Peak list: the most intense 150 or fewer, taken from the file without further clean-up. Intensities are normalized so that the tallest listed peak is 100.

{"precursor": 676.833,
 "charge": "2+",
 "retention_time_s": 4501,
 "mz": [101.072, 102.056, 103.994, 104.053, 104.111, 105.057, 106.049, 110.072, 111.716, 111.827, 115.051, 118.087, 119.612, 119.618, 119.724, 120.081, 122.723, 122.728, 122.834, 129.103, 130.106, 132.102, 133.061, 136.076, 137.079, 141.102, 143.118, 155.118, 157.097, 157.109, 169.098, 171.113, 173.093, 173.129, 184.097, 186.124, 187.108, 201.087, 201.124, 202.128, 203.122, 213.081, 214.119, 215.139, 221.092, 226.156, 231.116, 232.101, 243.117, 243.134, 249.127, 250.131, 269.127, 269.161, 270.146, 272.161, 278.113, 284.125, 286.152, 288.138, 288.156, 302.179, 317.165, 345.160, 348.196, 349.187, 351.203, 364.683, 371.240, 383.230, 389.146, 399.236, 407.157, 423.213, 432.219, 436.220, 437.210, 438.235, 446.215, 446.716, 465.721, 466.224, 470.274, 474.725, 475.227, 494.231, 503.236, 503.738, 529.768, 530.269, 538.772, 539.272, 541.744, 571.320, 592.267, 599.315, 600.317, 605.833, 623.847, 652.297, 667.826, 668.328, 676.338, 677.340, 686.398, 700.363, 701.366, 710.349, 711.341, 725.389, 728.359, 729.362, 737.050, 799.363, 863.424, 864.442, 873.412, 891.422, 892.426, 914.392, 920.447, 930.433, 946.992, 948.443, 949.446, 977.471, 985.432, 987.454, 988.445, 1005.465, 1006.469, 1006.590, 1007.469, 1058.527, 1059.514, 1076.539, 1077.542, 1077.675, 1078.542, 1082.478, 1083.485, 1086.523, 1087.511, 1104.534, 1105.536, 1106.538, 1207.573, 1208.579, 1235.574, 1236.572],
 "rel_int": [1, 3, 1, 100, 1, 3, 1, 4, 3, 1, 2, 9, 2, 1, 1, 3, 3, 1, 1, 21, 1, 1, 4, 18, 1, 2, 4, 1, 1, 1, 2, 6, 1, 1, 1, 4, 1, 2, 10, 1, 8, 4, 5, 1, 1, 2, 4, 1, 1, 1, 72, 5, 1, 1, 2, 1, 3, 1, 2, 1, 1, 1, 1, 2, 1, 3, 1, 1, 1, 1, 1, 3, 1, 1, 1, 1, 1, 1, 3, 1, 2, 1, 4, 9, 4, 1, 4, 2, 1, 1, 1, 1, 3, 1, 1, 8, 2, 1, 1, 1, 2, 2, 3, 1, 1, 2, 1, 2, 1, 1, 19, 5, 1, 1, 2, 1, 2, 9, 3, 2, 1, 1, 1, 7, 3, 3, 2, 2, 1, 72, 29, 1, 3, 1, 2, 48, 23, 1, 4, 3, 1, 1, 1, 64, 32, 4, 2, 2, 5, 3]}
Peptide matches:
1. REIAEEYGGVMV, firm
Backbone bonds with an ion: 10 of 11 | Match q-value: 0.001 | Taxon: Homo sapiens | Neutral mass: 1351.651 Da | Order not shown by the fragments: R1-E2
Peak assignments:
102.056,imm E
104.053,imm M
105.057,imm M iso1
115.051,internal GG
118.087,y1+
129.103,internal GV-CO
130.106,internal GV-CO iso1
136.076,imm Y
137.079,imm Y iso1
157.097,internal GV
173.093,internal AE-CO
201.087,internal AE
214.119,internal GGV
215.139,internal EI-CO
221.092,internal YG
231.116,y2-H2O+
243.134,internal EI
249.127,y2+
250.131,y2+ iso1
269.127,b2-NH3+
278.113,internal YGG
286.152,b2+
288.138,internal GVM
345.160,internal GGVM
348.196,y3+
364.683,b6++
371.240,a3+
399.236,b3+
407.157,internal EYGG
437.210,b7-H2O++
446.215,b7++
446.716,b7++ iso1
465.721,b8-H2O++
466.224,b8-H2O++ iso1
470.274,b4+
474.725,b8++
475.227,b8++ iso1
494.231,b9-H2O++
503.236,b9++
503.738,b9++ iso1
571.320,a5+
599.315,b5+
600.317,b5+ iso1
667.826,p-H2O++
668.328,p-H2O++ iso1
700.363,a6+
701.366,a6+ iso1
710.349,b6-H2O+
728.359,b6+
729.362,b6+ iso1
863.424,a7+
873.412,b7-H2O+
891.422,b7+
892.426,b7+ iso1
920.447,a8+
930.433,b8-H2O+
948.443,b8+
949.446,b8+ iso1
977.471,a9+
987.454,b9-H2O+
988.445,b9-NH3+
1005.465,b9+
1006.469,b9+ iso1
1007.469,b9+ iso2
1076.539,a10+
1077.542,a10+ iso1
1078.542,a10+ iso2
1086.523,b10-H2O+
1087.511,b10-NH3+
1104.534,b10+
1105.536,b10+ iso1
1106.538,b10+ iso2
1207.573,a11+
1208.579,a11+ iso1
1235.574,b11+
1236.572,b11+ iso1

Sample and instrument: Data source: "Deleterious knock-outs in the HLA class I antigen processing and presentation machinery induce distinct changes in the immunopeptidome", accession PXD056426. The sample was taken from Homo sapiens. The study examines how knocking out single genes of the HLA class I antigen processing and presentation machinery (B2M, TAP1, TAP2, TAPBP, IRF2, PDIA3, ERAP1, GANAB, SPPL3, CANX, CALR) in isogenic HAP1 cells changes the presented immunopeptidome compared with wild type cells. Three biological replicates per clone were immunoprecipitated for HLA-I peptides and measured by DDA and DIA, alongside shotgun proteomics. Experimental condition: strain: HAP1; material: cultured cells; extract: HLA class I immunopeptides (W6/32 immunoprecipitation). No digest: the peptides were measured without adding a protease. Instrument: Q Exactive HF; fragmentation: HCD.